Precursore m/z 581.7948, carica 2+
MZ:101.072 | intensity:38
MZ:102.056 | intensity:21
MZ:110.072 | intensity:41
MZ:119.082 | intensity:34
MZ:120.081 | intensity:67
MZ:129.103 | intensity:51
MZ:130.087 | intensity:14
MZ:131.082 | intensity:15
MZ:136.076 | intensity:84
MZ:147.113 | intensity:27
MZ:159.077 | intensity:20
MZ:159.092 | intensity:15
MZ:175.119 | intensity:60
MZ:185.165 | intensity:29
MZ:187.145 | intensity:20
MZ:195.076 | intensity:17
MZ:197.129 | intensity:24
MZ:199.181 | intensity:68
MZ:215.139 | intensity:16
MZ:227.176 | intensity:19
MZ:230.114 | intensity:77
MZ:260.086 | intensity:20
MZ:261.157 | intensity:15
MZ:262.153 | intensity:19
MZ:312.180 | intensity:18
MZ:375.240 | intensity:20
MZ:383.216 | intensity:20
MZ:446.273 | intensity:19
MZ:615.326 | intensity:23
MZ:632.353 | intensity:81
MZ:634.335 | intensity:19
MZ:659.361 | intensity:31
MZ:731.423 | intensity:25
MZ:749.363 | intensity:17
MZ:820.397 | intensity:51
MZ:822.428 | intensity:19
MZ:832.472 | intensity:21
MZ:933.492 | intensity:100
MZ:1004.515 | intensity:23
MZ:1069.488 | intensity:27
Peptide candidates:
1. ASGDTVWALSR - near certain
Calculated monoisotopic mass: 1161.5778 Da | Matched intensity: 26% | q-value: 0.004 | Species: Trypanosoma brucei | Observed mass: 1161.575 Da
Peaks accounted for:
MZ:101.072 | intensity:38 | annotation:n/a
MZ:102.056 | intensity:21 | annotation:n/a
MZ:110.072 | intensity:41 | annotation:n/a
MZ:119.082 | intensity:34 | annotation:n/a
MZ:120.081 | intensity:67 | annotation:n/a
MZ:129.103 | intensity:51 | annotation:n/a
MZ:130.087 | intensity:14 | annotation:n/a
MZ:131.082 | intensity:15 | annotation:a2+
MZ:136.076 | intensity:84 | annotation:n/a
MZ:147.113 | intensity:27 | annotation:n/a
MZ:159.077 | intensity:20 | annotation:b2+
MZ:159.092 | intensity:15 | annotation:W immonium
MZ:175.119 | intensity:60 | annotation:y1+
MZ:185.165 | intensity:29 | annotation:n/a
MZ:187.145 | intensity:20 | annotation:n/a
MZ:195.076 | intensity:17 | annotation:n/a
MZ:197.129 | intensity:24 | annotation:n/a
MZ:199.181 | intensity:68 | annotation:n/a
MZ:215.139 | intensity:16 | annotation:n/a
MZ:227.176 | intensity:19 | annotation:n/a
MZ:230.114 | intensity:77 | annotation:n/a
MZ:260.086 | intensity:20 | annotation:n/a
MZ:261.157 | intensity:15 | annotation:n/a
MZ:262.153 | intensity:19 | annotation:y2+
MZ:312.180 | intensity:18 | annotation:n/a
MZ:375.240 | intensity:20 | annotation:y3+
MZ:383.216 | intensity:20 | annotation:n/a
MZ:446.273 | intensity:19 | annotation:y4+
MZ:615.326 | intensity:23 | annotation:y5-NH3+
MZ:632.353 | intensity:81 | annotation:y5+
MZ:634.335 | intensity:19 | annotation:n/a
MZ:659.361 | intensity:31 | annotation:n/a
MZ:731.423 | intensity:25 | annotation:y6+
MZ:749.363 | intensity:17 | annotation:n/a
MZ:820.397 | intensity:51 | annotation:n/a
MZ:822.428 | intensity:19 | annotation:n/a
MZ:832.472 | intensity:21 | annotation:y7+
MZ:933.492 | intensity:100 | annotation:n/a
MZ:1004.515 | intensity:23 | annotation:y9+
MZ:1069.488 | intensity:27 | annotation:n/a

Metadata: Sample origin: Trypanosoma brucei. Sample details: material: cells; time: bloodstream form. The protein sample was treated with trypsin for digestion. Analysis was carried out on Q Exactive. Processing: isotope clusters collapsed and converted to charge 1; other peaks left as measured.